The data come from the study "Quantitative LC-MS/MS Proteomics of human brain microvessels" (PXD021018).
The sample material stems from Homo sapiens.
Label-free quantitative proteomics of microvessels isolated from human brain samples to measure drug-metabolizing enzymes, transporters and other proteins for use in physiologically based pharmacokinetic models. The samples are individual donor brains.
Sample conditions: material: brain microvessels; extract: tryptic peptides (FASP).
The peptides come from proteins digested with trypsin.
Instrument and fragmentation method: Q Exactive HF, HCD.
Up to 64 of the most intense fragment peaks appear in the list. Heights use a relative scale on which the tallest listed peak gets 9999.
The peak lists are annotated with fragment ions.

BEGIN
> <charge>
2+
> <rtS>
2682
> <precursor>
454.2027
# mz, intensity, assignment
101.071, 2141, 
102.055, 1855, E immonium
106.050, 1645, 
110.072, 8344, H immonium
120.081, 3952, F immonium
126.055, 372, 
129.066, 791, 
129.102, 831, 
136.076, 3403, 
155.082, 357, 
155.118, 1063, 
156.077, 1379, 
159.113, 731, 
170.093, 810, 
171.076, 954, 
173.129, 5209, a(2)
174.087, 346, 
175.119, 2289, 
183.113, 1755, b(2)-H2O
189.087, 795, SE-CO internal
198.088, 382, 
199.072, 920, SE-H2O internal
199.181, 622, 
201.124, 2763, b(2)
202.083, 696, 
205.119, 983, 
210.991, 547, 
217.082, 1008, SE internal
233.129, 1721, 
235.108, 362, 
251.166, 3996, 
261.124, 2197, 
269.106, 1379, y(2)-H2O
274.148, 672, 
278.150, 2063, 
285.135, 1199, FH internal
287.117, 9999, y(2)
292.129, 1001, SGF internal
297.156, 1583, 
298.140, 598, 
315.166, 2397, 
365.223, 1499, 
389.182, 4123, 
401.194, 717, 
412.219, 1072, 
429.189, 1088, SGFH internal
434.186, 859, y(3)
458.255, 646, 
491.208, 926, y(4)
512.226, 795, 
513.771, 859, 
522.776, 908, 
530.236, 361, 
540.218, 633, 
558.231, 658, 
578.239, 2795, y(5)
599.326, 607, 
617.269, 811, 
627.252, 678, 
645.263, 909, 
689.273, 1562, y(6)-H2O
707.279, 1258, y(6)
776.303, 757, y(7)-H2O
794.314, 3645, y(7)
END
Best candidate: LSESGFHM
Confidence: confident
Alternative assignments: -
PTMs: none | Formula: C39H58N10O13S | Mass error: +0.3 ppm | Matched intensity: 51% | Cleavages seen: 6 of 7 | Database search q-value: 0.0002 | Organism: Homo sapiens | Residues whose order the peaks leave open: H7-M8